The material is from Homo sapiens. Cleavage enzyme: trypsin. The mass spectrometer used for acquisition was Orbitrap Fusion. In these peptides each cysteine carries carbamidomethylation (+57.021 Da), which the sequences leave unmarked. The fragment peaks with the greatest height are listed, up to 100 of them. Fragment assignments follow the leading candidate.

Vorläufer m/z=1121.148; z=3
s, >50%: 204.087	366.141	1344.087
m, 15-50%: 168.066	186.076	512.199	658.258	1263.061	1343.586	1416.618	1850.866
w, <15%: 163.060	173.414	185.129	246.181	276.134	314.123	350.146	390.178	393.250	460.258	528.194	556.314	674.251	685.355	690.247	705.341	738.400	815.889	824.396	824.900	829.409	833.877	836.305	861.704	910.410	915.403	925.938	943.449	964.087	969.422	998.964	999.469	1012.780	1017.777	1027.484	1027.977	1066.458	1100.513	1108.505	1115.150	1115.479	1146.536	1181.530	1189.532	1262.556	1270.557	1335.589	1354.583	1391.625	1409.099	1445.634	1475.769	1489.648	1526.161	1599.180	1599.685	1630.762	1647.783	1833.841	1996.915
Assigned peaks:
y2 +VK 246.181
y3 +F 393.250
y4 +Y 556.314
y5 +E 685.355
y7 +GS 829.409
y8 +N 943.449
b2 +LA 185.129
b4 +FQ 460.258
b6 +NM 705.341
oxonium HexNAc-2H2O 168.066
oxonium HexNAc-H2O 186.076
oxonium HexNAc 204.087
oxonium HexHexNAc 366.141
oxonium HexHexNAcFuc 512.199
oxonium Hex2HexNAc 528.194
Y0^2+ 824.396
Y1^2+ 925.938
Y1+Fuc^2+ 998.964
Y2^2+ 1027.484
Y2+Fuc^2+ 1100.513
Y3^2+ 1108.505
Y4^2+ 1189.532
Y5^2+ 1270.557
Y0 1647.783
Y1 1850.866
Y1+Fuc 1996.915
int FQ 276.134
int FQN 390.178
Y0^2+ 13C 824.900
Y1+Fuc^2+ 13C 999.469
Y2^2+ 13C 1027.977
Best hit: LAFQNMNGSEYFVK plus an N-glycan near 1712 Da; its composition is open, taking the precursor as the M+2 isotope peak
Assignment confidence: 0.90